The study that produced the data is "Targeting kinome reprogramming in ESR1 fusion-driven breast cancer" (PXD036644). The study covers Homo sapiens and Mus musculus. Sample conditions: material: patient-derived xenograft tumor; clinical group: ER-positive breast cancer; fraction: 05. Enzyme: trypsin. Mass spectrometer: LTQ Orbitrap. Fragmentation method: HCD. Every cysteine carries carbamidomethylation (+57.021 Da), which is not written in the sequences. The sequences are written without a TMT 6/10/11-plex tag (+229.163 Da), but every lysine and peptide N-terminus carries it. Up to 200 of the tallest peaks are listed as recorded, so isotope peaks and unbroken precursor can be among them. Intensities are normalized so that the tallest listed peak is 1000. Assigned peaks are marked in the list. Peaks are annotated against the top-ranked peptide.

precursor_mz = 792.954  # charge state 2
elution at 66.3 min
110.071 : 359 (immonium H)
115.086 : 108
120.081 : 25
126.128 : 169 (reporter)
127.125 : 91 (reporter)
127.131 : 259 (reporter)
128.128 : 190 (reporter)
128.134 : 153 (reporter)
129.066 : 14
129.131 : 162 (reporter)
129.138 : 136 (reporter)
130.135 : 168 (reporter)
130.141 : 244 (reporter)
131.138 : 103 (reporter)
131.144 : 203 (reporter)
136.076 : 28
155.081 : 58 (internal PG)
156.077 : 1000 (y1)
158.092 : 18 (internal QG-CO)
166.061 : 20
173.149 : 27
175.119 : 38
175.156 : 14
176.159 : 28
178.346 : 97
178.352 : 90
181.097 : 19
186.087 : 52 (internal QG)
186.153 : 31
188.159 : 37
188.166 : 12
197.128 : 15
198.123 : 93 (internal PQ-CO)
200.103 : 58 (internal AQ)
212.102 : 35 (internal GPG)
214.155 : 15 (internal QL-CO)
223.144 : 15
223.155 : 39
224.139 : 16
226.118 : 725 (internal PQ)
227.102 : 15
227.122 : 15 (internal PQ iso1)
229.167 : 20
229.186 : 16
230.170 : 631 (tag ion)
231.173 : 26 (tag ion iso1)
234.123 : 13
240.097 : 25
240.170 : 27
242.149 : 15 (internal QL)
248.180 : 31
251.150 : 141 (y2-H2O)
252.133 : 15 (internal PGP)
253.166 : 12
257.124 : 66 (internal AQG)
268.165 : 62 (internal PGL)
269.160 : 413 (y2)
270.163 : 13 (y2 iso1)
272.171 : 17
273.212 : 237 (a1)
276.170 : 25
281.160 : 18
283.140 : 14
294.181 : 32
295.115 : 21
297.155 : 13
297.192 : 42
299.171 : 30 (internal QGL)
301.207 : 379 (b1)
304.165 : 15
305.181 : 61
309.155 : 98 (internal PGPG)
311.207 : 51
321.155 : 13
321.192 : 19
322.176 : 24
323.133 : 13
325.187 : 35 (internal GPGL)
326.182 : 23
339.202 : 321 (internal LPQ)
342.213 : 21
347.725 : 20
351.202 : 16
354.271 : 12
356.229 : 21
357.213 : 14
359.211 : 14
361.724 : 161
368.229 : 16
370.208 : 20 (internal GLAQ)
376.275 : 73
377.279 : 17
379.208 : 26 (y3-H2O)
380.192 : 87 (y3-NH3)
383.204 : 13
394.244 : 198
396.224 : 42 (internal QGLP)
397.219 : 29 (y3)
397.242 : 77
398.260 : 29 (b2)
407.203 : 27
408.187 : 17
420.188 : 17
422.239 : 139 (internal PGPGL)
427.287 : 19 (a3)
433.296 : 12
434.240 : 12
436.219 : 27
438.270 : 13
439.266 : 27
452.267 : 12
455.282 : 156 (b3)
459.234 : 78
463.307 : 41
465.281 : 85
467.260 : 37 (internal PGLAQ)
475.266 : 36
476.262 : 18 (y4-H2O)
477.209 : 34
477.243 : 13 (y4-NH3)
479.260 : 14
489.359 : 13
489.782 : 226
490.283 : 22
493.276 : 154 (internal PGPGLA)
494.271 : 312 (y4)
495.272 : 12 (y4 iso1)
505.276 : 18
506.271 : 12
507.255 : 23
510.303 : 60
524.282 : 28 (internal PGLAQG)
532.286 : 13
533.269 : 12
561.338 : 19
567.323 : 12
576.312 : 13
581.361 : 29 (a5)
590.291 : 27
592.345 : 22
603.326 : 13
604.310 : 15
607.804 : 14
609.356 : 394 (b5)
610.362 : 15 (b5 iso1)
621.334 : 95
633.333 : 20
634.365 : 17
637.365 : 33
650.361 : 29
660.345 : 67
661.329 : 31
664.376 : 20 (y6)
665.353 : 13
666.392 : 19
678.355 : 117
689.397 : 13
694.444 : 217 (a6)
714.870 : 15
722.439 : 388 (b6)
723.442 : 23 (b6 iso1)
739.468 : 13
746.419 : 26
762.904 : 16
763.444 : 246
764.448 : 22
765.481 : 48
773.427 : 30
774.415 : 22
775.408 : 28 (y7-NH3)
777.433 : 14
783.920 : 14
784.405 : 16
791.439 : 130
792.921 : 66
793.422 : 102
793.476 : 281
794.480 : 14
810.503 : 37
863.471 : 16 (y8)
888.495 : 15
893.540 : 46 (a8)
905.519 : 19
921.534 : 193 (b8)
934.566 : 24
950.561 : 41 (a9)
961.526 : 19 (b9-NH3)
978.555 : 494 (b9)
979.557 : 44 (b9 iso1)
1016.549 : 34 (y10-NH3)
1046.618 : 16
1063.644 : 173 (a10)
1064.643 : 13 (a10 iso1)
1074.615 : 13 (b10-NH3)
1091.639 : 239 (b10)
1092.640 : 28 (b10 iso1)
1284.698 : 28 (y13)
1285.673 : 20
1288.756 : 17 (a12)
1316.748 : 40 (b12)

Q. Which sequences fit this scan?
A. APGPGLAQGLPQLH - 0.99